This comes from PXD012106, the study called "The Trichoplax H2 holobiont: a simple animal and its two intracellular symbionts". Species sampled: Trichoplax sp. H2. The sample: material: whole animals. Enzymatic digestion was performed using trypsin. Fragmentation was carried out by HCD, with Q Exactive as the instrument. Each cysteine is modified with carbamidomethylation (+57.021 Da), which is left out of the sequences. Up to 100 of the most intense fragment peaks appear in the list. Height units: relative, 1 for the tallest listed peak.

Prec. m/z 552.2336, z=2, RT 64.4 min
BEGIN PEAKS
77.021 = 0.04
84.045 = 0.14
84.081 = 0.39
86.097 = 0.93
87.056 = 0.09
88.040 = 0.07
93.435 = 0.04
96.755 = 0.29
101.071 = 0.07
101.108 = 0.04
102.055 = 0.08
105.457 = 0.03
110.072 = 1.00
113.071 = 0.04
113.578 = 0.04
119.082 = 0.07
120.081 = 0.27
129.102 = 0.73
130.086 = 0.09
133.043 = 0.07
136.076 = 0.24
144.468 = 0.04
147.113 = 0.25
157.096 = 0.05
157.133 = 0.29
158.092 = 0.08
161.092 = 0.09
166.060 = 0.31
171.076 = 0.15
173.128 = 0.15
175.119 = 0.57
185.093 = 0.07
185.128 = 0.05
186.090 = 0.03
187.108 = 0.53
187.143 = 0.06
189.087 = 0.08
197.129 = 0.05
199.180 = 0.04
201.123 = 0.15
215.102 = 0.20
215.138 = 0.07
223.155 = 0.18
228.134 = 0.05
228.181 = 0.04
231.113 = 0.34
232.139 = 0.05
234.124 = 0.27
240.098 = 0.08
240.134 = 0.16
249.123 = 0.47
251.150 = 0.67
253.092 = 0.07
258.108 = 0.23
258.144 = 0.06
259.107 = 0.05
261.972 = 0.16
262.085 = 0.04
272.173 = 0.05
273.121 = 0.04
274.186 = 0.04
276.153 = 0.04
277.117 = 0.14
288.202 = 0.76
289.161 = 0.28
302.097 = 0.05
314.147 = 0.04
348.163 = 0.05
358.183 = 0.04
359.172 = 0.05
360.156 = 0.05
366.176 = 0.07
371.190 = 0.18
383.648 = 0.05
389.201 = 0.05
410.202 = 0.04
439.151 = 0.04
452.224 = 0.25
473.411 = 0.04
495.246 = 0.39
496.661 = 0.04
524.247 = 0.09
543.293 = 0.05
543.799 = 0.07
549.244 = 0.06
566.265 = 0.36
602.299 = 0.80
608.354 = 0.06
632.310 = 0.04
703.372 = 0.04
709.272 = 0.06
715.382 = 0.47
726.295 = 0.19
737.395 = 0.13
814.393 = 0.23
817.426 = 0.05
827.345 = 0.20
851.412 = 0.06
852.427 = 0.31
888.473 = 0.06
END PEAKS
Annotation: {"175.119": "y_1", "232.139": "y_2", "289.161": "y_3", "452.224": "y_4", "566.265": "y_5", "726.295": "y_6", "827.345": "y_7", "277.117": "b_2", "158.092": "y_1-NH3", "549.244": "y_5-NH3", "709.272": "y_6-NH3", "259.107": "b_2-H2O", "360.156": "b_3-H2O", "102.055": "a_1", "249.123": "a_2", "84.045": "imm(E-H2O)", "87.056": "imm(N)", "120.081": "imm(F)", "133.043": "imm(C(cam))", "136.076": "imm(Y)"}
Best candidate: EFTCNYGGR [secure, 99%]
Modified residues: only the fixed ones
Calculated mass: 1102.4502 Da
Precursor error: +2.2 ppm
Intensity explained: 22%
Bond coverage: 7 of 8
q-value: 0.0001
Order taken from the database: E1-F2